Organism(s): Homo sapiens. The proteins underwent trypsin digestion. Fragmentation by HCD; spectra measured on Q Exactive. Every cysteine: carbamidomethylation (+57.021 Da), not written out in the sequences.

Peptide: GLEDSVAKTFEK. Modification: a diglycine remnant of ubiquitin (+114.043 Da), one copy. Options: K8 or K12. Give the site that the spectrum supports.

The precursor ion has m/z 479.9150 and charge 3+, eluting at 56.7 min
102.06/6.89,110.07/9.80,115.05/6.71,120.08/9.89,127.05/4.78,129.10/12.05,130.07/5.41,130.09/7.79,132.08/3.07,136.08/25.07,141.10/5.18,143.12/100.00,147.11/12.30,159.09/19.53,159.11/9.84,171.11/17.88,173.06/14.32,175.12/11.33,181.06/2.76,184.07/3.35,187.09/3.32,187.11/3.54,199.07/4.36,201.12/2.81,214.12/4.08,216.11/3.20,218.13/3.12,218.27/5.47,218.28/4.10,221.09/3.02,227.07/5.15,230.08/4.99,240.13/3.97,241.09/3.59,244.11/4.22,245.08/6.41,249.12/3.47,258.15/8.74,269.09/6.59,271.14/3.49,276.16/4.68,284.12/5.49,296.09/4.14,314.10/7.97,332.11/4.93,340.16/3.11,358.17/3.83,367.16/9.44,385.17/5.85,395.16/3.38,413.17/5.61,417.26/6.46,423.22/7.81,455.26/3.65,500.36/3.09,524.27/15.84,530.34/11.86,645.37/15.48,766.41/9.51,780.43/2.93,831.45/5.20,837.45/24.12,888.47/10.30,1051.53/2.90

Take y1 at 147.11, y3 at 423.22 and y4 at 524.27: this evidence fits K8 and not K12. The site turns out to be K8: GLEDSVAK[+114.0429]TFEK.

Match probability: 99%
Fragment matches: imm. E = 102.06 | imm. F = 120.08 | y1-18 = 129.10 | y1-17 = 130.09 | a2 = 143.12 | y1 = 147.11 | internal-SV-28 = 159.11 | b2 = 171.11 | internal-SV = 187.11 | internal-ED-18 = 227.07 | internal-ED = 245.08 | internal-TF = 249.12 | y2-18 = 258.15 | y2 = 276.16 | internal-EDS-18 = 314.10 | internal-EDS = 332.11 | y3 = 423.22 | y4 = 524.27 | y5 = 766.41 | y6 = 837.45